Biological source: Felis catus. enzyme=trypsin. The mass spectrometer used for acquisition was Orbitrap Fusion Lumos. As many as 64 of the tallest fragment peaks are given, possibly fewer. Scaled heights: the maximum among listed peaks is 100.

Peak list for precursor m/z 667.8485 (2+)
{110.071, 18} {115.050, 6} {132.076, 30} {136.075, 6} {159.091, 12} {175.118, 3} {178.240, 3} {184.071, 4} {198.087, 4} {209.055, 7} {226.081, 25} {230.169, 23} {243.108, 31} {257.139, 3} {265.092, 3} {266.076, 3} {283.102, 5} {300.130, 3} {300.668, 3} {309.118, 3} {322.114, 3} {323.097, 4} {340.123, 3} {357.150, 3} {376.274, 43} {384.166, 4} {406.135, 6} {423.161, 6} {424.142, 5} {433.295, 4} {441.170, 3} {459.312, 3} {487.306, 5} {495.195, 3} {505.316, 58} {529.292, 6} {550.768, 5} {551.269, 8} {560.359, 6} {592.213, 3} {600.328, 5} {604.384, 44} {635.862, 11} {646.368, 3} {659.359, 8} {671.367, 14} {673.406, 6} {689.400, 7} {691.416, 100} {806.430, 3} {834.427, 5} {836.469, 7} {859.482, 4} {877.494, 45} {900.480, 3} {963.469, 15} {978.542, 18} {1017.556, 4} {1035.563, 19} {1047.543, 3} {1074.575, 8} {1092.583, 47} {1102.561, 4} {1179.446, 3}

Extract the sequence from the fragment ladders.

Converting the precursor at m/z 667.8485 (2+) to neutral mass gives 1333.682 Da.

y ladder, read from the C-terminal end, beginning with water plus a proton (19.018):
y1 376.274: +357.256 = K(+229.16)
y2 505.316: +129.042 = E
y3 604.384: +99.068 = V
y4 691.416: +87.032 = S
y5 877.494: +186.078 = W
y6 978.542: +101.048 = T
y7 1035.563: +57.021 = G
y8 1092.583: +57.020 = G
Subtracting the last y ion from MH+: 242.11 = possibly E + L/I, or N + Q (order not shown)

b ladder from the N-terminus, baseline proton = 1.007:
b2 243.108: +242.101 = possibly N + Q (order not shown)
b3 300.130: +57.022 = G
b4 357.150: +57.020 = G

What the steps support is <gap 242.101>GGTWSVEK[+229.1629]; they leave the rest open.

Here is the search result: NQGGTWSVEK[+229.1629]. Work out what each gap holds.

242.101 = NQ (calculated 242.102)
Total: 1333.683 Da calculated, 1333.682 Da from the precursor.

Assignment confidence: firm
Identified fragments:
- internal GG, 115.050
- imm. W, 159.091
- b2-NH3, 226.081
- whole tag, 230.169
- b2, 243.108
- b3-NH3, 283.102
- b3, 300.130
- b4-NH3, 340.123
- b4, 357.150
- y1, 376.274
- b5-NH3, 441.170
- y2-H2O, 487.306
- y2, 505.316
- y3, 604.384
- y4-H2O, 673.406
- y4, 691.416
- y5-H2O, 859.482
- y5, 877.494
- y6, 978.542
- y7-H2O, 1017.556
- y7, 1035.563
- y8-H2O, 1074.575
- y8, 1092.583